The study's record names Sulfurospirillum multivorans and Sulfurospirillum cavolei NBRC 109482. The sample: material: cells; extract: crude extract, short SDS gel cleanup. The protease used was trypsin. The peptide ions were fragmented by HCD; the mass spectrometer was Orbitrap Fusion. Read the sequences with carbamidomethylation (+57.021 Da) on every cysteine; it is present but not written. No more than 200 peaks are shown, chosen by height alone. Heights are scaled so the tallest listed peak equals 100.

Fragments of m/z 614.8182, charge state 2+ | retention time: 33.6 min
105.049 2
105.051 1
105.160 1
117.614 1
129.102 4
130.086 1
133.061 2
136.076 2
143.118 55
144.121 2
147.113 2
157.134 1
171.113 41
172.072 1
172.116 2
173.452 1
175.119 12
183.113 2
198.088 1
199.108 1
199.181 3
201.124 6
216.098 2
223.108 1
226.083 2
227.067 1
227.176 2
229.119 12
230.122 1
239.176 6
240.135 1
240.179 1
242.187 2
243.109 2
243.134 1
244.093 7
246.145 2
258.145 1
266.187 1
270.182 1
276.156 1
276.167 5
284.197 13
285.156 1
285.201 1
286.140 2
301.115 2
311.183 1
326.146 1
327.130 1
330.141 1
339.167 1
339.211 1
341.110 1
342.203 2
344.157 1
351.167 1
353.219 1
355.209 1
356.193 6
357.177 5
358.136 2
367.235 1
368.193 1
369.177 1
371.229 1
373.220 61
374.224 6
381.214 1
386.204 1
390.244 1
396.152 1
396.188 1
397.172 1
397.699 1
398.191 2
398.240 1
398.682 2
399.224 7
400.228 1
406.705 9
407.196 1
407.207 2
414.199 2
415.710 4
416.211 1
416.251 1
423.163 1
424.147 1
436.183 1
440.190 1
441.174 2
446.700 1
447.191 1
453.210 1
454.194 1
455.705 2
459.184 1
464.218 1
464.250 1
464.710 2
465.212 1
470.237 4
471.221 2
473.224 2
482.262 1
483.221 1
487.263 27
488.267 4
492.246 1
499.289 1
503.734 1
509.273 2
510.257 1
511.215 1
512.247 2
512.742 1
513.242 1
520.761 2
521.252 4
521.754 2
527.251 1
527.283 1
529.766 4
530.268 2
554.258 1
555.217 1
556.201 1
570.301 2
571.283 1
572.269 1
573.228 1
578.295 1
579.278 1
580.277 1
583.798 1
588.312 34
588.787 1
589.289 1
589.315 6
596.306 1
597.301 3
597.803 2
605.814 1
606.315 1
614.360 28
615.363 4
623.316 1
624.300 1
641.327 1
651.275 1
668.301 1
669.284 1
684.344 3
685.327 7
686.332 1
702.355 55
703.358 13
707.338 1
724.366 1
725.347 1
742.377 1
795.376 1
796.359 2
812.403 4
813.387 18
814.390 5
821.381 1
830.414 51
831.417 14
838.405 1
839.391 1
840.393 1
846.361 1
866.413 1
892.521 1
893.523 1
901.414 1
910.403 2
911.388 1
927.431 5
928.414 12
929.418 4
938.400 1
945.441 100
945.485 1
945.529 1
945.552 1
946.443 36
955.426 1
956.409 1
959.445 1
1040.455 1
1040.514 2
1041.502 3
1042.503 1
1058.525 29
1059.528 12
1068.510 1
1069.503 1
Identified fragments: a2 (143.118) | a2 isotope (144.121) | b2 (171.113) | b2 isotope (172.116) | y1 (175.119) | internal-NT-H2O (198.088) | internal-PT (199.108) | internal-LL-CO (199.181) | internal-LD-CO (201.124) | internal-NT (216.098) | internal-LL (227.176) | internal-LD (229.119) | internal-LD isotope (230.122) | internal-QN (243.109) | internal-DQ (244.093) | b3-H2O (266.187) | y2 (276.167) | b3 (284.197) | b3 isotope (285.201) | internal-QNT-H2O (326.146) | internal-NTN (330.141) | internal-LLD (342.203) | internal-QNT (344.157) | y3-H2O (355.209) | y3-NH3 (356.193) | internal-LDQ (357.177) | internal-DQN (358.136) | a4 (371.229) | y3 (373.220) | y3 isotope (374.224) | b4-H2O (381.214) | b4 (399.224) | b4 isotope (400.228) | y7-H2O++ (406.705) | y7-NH3++ (407.196) | y7-H2O++ isotope (407.207) | internal-TNPT (414.199) | y7++ (415.710) | y7++ isotope (416.211) | internal-DQNT (459.184) | y8-H2O++ (464.218) | y8-NH3++ (464.710) | y8-NH3++ isotope (465.212) | y4-NH3 (470.237) | internal-LDQN (471.221) | y8++ (473.224) | y4 (487.263) | y4 isotope (488.267) | a5 (499.289) | b5-H2O (509.273) | b5-NH3 (510.257) | y9-H2O++ (520.761) | y9-NH3++ (521.252) | y9-NH3++ isotope (521.754) | b5 (527.283) | y9++ (529.766) | y9++ isotope (530.268) | y5-H2O (570.301) | y5-NH3 (571.283) | y5 (588.312) | y5 isotope (589.315) | precursor-H2O++ (605.814) | precursor-H2O++ isotope (606.315) | b6-H2O (623.316) | b6-NH3 (624.300) | b6 (641.327) | y6-H2O (684.344) | y6-NH3 (685.327) | y6-NH3 isotope (686.332) | y6 (702.355) | y6 isotope (703.358) | b7-H2O (724.366) | b7-NH3 (725.347) | b7 (742.377) | y7-H2O (812.403) | y7-NH3 (813.387) | y7-NH3 isotope (814.390) | y7 (830.414) | y7 isotope (831.417) | b8-H2O (838.405) | b8-NH3 (839.391) | b8-NH3 isotope (840.393) | y8-H2O (927.431) | y8-NH3 (928.414) | y8-NH3 isotope (929.418) | y8 (945.441) | y9-H2O (1040.514) | y9-NH3 (1041.502) | y9-NH3 isotope (1042.503) | y9 (1058.525) | y9 isotope (1059.528)
Best candidate: GLLDQNTNPTR
Conf.: confident
Elemental formula: C50H85N17O19 | Calculated mass: 1227.6208 Da | Precursor mass error: +0.9 ppm | Matched intensity: 79% | Bond coverage: 9 of 10 | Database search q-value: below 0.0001 | Neutral mass: 1227.622 Da